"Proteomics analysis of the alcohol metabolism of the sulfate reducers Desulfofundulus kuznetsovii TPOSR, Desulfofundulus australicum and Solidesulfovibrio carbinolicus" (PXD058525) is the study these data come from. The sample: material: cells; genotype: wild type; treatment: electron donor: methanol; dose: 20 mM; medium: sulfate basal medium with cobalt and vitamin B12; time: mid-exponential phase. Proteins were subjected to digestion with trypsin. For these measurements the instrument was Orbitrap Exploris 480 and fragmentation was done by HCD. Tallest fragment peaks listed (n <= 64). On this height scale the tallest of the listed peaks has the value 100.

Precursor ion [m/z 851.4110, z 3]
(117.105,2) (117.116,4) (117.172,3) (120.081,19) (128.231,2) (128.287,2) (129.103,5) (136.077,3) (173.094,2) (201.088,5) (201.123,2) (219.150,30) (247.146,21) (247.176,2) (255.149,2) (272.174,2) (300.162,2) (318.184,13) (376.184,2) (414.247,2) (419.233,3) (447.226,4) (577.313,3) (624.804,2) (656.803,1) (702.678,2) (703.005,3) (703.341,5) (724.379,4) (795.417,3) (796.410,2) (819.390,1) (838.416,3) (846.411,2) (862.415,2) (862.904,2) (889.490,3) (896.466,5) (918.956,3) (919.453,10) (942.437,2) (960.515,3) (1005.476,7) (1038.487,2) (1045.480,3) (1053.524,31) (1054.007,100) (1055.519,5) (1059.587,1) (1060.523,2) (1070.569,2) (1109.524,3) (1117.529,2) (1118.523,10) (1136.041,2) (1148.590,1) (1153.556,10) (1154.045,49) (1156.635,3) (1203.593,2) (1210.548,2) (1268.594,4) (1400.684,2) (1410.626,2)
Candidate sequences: {"FVAEPGDLSRPDEGADTAFYAAPR": "99%"}
Modifications: none; Chemical formula: C113H166N30O38; Theoretical neutral mass: 2551.1979 Da; Precursor mass error: +5.2 ppm; Intensity explained: 33%; Bond coverage: 12 of 23; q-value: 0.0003; Protein match: Methyltransferase type 11 (C3Y92_03095, A0A4P6HGL2); Observed mass: 2551.211 Da
Fragment annotation: 120.081 Imm-F, 136.077 Imm-Y, 219.150 a2, 247.146 b2, 255.149 y2-NH3, 272.174 y2, 318.184 b3, 414.247 y4, 419.233 a4, 447.226 b4, 577.313 y5, 724.379 y6, 795.417 y7, 862.415 y16^2+, 896.466 y8, 918.956 y17^2+, 1055.519 b10-NH3, 1109.524 y21-NH3^2+, 1153.556 y22^2+, 1268.594 y12